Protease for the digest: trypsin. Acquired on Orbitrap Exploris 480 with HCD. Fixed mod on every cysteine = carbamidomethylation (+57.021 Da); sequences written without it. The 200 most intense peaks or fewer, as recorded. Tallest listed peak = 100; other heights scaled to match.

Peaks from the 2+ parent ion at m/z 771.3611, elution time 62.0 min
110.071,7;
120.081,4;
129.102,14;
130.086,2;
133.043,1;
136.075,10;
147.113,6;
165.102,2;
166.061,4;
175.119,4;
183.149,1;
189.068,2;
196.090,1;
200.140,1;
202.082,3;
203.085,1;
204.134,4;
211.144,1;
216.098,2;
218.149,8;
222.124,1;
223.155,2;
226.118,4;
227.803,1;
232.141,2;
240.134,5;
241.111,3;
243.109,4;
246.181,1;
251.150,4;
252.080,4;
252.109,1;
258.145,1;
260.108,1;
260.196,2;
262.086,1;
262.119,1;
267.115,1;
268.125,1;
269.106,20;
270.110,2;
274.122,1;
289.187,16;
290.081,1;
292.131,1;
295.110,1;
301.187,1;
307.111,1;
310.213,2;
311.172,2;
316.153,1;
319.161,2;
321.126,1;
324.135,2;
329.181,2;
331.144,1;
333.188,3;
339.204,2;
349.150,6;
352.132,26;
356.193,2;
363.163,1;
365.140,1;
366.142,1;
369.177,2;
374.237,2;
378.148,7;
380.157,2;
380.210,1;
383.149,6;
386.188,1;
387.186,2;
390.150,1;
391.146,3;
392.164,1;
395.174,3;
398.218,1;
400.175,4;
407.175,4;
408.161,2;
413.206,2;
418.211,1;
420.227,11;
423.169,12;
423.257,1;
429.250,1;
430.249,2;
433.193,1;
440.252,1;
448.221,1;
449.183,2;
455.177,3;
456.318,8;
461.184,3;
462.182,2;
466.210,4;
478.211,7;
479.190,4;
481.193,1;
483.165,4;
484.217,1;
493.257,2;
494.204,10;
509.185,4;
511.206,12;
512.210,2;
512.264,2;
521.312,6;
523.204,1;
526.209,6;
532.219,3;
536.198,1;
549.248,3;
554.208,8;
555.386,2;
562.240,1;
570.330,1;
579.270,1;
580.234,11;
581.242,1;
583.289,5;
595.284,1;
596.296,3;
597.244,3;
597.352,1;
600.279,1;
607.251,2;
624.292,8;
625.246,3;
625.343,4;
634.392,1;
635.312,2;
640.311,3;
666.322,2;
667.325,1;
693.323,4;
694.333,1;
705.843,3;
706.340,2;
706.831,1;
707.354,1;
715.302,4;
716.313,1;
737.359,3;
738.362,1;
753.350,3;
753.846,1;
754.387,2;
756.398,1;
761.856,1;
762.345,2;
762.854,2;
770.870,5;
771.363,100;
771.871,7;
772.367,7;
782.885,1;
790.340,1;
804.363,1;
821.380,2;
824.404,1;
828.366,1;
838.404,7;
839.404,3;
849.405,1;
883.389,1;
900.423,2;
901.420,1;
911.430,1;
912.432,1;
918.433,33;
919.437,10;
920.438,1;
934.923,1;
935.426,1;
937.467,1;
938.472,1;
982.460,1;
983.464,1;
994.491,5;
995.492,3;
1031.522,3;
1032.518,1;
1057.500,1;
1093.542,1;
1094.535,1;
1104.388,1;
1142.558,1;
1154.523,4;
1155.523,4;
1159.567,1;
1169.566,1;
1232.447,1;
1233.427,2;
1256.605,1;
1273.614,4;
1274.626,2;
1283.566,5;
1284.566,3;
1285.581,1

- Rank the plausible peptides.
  {"MHNQIPQITCDGK": 0.99}

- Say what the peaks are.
  110.071  imm(H)
129.102  y1-H2O
130.086  y1-NH3
133.043  imm(C(cam))
147.113  y1
204.134  y2
241.111  a2
269.106  b2
270.110  b2 13C
319.161  y3
339.204  internal-QIP
356.193  internal-NQI
365.140  b3-H2O
383.149  b3
440.252  internal-PQIT
461.184  y4-H2O
479.190  y4
511.206  b4
512.210  b4 13C
580.234  y5
581.242  y5 13C
596.296  a5
600.279  internal-PQITC
624.292  b5
693.323  y6
705.843  y12++
706.340  y12++ 13C
715.302  internal-PQITCD
771.363  p++
771.871  p++ 13C
772.367  p++ 13C2
821.380  y7
849.405  b7
900.423  y8-H2O
901.420  y8-H2O 13C
918.433  y8
919.437  y8 13C
920.438  y8 13C2
1031.522  y9
1032.518  y9 13C
1142.558  y10-NH3
1159.567  y10
1273.614  y11
1274.626  y11 13C

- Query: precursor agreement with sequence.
  Expected m/z 771.3636; deviation -3.2 ppm.

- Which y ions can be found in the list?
  y1, y2, y3, y4, y5, y6, y7, y8, y9, y10, y11 and y12.

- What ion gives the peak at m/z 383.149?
  m/z 383.149 is assigned as b3, that is, the first 3 residues (MHN), charge 1+.